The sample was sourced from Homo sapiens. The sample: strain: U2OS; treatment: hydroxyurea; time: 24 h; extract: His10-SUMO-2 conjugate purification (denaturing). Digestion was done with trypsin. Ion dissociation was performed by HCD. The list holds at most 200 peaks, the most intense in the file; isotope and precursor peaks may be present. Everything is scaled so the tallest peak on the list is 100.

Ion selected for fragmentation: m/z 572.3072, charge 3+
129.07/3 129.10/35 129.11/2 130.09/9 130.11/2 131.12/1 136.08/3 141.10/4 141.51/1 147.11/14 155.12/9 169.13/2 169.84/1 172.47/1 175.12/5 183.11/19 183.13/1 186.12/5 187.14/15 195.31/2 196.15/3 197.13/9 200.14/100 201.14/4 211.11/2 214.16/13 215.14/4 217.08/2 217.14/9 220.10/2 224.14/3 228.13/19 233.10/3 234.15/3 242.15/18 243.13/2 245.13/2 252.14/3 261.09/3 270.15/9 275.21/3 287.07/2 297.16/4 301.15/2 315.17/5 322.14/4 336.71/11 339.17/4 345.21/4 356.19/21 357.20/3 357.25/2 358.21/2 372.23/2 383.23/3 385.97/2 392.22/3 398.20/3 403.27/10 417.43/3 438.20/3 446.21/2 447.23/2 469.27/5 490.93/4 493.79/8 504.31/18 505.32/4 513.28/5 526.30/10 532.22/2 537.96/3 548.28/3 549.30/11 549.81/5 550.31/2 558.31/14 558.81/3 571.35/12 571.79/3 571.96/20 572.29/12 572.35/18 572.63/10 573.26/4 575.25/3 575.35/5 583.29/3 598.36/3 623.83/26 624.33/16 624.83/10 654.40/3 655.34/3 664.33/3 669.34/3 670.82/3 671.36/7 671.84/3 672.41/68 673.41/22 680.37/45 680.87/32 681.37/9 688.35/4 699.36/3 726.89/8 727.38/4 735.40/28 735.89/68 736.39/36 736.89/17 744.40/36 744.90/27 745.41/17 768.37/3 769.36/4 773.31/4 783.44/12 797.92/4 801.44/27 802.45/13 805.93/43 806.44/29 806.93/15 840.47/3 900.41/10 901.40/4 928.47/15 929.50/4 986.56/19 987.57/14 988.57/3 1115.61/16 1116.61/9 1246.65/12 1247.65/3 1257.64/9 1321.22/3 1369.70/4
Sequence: NLQLMEGKEPATGAKK
Conf.: fairly high
Modifications: none
Molecular formula: C73H127N21O24S
Explained intensity: 72%
Backbone bonds with an ion: 13 of 15
Measured neutral mass: 1713.900 Da
Labelled peaks: 129.07 [int. GA]; 129.10 [y1-H2O]; 130.09 [y1-NH3]; 130.11 [y1-H2O+i]; 147.11 [y1]; 186.12 [int. GK]; 200.14 [a2]; 201.14 [a2+i]; 211.11 [b2-NH3]; 214.16 [int. LQ-CO]; 217.14 [int. LM-CO]; 228.13 [b2]; 233.10 [int. ME-CO]; 242.15 [int. LQ]; 245.13 [int. LM]; 252.14 [int. PAT-H2O]; 261.09 [int. ME]; 270.15 [int. PAT]; 275.21 [y2]; 297.16 [int. EGK-H2O]; 301.15 [int. ATGA]; 315.17 [int. EGK]; 336.71 [y7^2]; 339.17 [b3-NH3]; 356.19 [b3]; 357.20 [b3+i]; 358.21 [int. TGAK]; 392.22 [y8-H2O^2]; 398.20 [int. PATGA]; 403.27 [y4]; 446.21 [int. MEGK]; 469.27 [b4]; 493.79 [y10^2]; 504.31 [y5]; 505.32 [y5+i]; 526.30 [int. PATGAK]; 549.30 [y11-H2O^2]; 549.81 [y11-H2O^2+i]; 550.31 [y11-H2O^2+2i]; 558.31 [y11^2]; 558.81 [y11^2+i]; 575.35 [y6]; 583.29 [b5-NH3]; 623.83 [y12^2]; 624.33 [y12^2+i]; 624.83 [y12^2+2i]; 654.40 [y7-H2O]; 671.36 [y13-H2O^2]; 672.41 [y7]; 673.41 [y7+i]; 680.37 [y13^2]; 680.87 [y13^2+i]; 681.37 [y13^2+2i]; 735.40 [y14-H2O^2]; 735.89 [y14-NH3^2]; 736.39 [y14-NH3^2+i]; 736.89 [y14-NH3^2+2i]; 744.40 [y14^2]; 744.90 [y14^2+i]; 745.41 [y14^2+2i]; 768.37 [b7-H2O]; 769.36 [b7-NH3]; 783.44 [y8-H2O]; 801.44 [y8]; 802.45 [y8+i]; 986.56 [y10]; 987.57 [y10+i]; 988.57 [y10+2i]; 1115.61 [y11]; 1116.61 [y11+i]; 1246.65 [y12]; 1247.65 [y12+i]; 1369.70 [b13]